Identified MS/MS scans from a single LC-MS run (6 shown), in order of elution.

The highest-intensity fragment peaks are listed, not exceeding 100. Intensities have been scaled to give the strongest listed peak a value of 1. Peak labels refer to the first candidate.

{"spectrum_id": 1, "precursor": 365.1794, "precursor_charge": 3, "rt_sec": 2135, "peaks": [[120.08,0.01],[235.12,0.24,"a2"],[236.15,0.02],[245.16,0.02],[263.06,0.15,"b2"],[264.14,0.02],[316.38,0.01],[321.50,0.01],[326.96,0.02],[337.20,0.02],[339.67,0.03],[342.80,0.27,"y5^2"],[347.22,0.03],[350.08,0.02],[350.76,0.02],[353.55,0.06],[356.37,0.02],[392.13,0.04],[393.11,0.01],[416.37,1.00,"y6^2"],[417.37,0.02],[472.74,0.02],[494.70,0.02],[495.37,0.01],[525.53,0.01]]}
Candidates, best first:
1. DFFC[Carbamidomethyl]VIHR | 90%
Formula: C50H72N14O12S | Precursor error: -1.0 ppm | Explained intensity: 79% | Backbone bonds with an ion: 2 of 7 | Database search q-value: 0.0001 | Stretches of unproven order: D1-F2, C4-R8

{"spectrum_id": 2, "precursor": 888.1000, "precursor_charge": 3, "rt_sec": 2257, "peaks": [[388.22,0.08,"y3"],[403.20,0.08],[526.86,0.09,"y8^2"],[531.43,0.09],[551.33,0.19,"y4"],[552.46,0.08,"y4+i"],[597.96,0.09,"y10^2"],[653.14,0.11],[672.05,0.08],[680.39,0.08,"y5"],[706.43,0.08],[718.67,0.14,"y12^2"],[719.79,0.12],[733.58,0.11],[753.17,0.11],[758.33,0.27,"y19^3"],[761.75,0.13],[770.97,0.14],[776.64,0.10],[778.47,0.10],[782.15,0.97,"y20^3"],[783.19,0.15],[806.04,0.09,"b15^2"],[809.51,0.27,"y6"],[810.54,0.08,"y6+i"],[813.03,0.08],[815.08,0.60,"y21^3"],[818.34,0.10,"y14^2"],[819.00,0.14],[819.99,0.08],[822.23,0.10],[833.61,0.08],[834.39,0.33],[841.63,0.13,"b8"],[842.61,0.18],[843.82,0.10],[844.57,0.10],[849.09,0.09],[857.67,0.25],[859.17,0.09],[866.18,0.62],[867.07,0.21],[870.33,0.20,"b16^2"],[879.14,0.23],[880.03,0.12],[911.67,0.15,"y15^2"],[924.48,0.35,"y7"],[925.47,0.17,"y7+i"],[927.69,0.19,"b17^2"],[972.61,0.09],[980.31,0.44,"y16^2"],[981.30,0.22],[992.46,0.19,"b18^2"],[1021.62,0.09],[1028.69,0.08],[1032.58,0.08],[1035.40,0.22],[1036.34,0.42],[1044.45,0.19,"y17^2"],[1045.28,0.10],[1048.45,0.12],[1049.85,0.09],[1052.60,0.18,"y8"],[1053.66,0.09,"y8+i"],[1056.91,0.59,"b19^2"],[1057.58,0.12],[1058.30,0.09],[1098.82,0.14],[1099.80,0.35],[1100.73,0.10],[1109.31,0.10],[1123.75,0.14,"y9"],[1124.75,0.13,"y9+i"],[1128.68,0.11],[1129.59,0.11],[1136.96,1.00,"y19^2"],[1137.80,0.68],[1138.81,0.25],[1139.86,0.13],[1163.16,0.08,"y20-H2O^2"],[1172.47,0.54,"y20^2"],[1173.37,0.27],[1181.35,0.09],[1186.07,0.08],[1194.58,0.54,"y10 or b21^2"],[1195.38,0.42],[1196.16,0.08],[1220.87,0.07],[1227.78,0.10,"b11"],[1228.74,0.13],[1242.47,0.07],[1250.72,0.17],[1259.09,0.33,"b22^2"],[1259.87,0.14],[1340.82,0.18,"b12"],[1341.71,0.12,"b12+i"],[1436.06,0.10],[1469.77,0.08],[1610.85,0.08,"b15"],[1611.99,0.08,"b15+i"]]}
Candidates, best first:
1. YGVAGQQHWAELQAAKDEEYIQK | 99%
Formula: C119H176N32O38 | Precursor error: -1.6 ppm | Explained intensity: 49% | Backbone bonds with an ion: 18 of 22 | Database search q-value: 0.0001 | Stretches of unproven order: Y1-G2, G5-Q6, A10-E11, I21-Q22

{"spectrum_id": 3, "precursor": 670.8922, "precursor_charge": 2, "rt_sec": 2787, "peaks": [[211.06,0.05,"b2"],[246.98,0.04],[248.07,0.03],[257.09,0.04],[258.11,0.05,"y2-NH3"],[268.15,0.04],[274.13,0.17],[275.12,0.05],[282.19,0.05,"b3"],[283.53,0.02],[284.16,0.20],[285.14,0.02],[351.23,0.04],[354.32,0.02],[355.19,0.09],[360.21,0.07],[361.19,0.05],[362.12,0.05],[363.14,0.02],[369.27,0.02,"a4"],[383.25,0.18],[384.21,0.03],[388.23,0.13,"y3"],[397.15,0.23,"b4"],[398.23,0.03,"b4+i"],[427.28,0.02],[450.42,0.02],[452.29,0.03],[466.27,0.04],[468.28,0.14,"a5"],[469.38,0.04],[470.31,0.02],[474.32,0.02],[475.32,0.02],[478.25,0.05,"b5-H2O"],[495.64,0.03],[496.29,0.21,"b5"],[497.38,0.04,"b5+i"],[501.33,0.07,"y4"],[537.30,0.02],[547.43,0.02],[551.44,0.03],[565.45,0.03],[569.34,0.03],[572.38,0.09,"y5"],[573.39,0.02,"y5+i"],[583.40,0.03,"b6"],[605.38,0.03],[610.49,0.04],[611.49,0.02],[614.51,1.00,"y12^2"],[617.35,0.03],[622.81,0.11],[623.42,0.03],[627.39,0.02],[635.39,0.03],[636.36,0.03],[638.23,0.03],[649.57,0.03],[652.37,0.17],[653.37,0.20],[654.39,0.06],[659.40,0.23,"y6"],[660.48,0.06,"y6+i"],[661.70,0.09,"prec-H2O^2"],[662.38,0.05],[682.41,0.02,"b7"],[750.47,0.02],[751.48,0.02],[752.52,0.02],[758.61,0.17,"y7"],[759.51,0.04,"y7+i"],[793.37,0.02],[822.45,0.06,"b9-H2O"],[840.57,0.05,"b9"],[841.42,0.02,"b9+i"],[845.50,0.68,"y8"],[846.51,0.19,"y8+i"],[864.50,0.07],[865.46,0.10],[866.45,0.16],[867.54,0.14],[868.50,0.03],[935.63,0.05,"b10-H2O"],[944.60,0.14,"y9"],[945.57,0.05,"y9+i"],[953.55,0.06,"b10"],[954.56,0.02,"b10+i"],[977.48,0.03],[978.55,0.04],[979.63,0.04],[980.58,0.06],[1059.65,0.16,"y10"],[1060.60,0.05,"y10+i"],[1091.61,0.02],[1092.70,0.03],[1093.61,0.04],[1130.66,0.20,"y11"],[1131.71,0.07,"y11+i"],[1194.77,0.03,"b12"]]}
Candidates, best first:
1. LPADVSVSAILQK | 99%
Formula: C60H105N15O19 | Precursor error: -0.9 ppm | Explained intensity: 59% | Backbone bonds with an ion: 11 of 12 | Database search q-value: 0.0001 | Stretches of unproven order: L11-Q12

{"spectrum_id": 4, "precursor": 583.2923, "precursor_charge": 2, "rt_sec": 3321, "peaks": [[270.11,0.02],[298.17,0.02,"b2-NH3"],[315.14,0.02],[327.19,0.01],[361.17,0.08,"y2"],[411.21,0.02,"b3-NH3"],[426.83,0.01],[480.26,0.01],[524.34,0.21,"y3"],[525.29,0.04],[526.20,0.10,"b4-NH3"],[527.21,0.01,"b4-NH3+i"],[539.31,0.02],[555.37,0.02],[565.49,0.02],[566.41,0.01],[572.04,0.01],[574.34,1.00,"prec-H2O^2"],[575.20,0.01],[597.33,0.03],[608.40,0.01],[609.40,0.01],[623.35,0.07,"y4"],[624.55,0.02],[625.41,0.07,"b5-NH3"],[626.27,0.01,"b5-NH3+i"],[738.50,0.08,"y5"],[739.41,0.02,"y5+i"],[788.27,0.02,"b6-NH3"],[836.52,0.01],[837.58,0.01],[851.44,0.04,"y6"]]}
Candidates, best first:
1. QWLDVYWR | 99%
Formula: C57H76N14O13 | Precursor error: -1.4 ppm | Explained intensity: 86% | Backbone bonds with an ion: 5 of 7 | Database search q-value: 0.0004 | Stretches of unproven order: Q1-W2, W7-R8

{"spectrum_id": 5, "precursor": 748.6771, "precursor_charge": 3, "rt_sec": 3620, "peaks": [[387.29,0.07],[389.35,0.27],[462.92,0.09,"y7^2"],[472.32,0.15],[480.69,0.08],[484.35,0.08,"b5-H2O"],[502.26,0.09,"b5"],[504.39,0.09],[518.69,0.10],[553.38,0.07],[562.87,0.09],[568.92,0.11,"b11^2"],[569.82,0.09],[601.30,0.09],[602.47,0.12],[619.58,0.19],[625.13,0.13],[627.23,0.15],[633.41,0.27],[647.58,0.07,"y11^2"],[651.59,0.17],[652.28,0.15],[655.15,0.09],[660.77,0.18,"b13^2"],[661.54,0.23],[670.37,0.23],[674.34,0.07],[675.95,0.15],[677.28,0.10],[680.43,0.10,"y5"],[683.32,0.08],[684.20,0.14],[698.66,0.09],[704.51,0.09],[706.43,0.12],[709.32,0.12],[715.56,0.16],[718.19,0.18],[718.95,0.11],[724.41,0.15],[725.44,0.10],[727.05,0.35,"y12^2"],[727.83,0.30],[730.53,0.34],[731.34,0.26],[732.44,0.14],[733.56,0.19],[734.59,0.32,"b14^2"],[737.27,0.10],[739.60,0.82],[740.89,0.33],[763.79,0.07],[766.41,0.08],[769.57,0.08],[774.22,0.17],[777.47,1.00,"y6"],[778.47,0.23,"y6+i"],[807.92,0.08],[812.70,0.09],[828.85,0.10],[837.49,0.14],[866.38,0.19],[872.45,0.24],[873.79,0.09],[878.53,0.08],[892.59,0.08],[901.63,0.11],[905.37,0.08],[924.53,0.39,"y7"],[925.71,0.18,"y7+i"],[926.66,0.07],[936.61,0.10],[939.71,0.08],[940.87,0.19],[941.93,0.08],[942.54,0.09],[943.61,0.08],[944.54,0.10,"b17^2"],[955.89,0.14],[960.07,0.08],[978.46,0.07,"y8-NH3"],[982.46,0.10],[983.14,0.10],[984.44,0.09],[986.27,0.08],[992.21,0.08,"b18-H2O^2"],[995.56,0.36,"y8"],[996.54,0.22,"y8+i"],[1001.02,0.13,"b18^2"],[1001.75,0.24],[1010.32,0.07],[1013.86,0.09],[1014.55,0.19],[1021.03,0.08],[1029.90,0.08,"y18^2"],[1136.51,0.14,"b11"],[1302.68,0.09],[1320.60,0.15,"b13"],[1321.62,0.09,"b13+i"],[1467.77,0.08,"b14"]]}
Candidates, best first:
1. GEESVSMAC[Carbamidomethyl]NALAFPYC[Carbamidomethyl]IPK | 99%
Formula: C97H150N24O31S3 | Precursor error: +1.5 ppm | Explained intensity: 31% | Backbone bonds with an ion: 11 of 19 | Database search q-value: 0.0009 | Stretches of unproven order: G1-E2, E3-V5, S6-A8, N10-A11, Y16-C17, P19-K20

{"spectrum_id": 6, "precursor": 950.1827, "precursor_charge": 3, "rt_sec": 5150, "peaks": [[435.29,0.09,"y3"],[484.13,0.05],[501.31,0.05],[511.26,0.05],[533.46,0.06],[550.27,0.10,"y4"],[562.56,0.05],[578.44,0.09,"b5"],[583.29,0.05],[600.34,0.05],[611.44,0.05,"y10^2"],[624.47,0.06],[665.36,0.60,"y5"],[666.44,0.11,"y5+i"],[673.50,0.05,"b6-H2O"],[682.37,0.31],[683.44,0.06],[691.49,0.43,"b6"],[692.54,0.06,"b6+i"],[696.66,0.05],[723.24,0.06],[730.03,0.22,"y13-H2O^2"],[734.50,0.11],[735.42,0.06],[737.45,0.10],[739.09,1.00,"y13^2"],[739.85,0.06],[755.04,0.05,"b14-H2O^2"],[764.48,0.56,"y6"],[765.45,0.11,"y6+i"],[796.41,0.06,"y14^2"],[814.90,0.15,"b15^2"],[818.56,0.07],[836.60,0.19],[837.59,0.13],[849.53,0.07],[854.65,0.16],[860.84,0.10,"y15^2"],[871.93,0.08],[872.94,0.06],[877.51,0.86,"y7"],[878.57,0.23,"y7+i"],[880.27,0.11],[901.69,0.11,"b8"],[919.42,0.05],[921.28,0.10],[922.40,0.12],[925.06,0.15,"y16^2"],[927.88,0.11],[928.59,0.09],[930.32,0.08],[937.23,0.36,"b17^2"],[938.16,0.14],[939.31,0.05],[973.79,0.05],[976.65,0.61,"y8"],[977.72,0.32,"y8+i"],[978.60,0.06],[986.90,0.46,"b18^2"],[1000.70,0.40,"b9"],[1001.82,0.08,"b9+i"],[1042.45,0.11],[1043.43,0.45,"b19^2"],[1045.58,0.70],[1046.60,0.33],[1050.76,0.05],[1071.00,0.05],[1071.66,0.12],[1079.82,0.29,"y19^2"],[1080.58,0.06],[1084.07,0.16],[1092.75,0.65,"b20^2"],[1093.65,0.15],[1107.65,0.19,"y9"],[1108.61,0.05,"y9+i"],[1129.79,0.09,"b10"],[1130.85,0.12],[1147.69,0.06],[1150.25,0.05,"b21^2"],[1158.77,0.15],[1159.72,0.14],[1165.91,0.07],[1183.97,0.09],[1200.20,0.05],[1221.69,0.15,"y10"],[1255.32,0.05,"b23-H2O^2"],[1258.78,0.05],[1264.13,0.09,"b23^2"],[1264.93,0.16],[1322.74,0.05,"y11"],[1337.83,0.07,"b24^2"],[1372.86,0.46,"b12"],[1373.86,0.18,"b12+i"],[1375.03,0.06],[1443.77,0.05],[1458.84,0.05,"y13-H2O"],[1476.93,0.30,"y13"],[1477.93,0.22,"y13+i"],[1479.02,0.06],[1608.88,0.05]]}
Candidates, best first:
1. TIIHLLPLVEQDPGTNMVLVDDIFR | 99%
Formula: C129H210N32O38S | Precursor error: +2.0 ppm | Explained intensity: 65% | Backbone bonds with an ion: 18 of 24 | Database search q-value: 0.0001 | Stretches of unproven order: T1-L5, P7-L8, P13-G14

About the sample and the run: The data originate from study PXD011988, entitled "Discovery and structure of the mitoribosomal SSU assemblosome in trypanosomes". The sample was taken from Trypanosoma brucei brucei TREU927. Sample details: strain: TREU927; material: affinity-purified mitoribosomal small subunit assembly intermediate. Digestion enzyme: trypsin. Run on LTQ Orbitrap Elite. Fragments were measured at unit resolution, so match them within 0.5 m/z.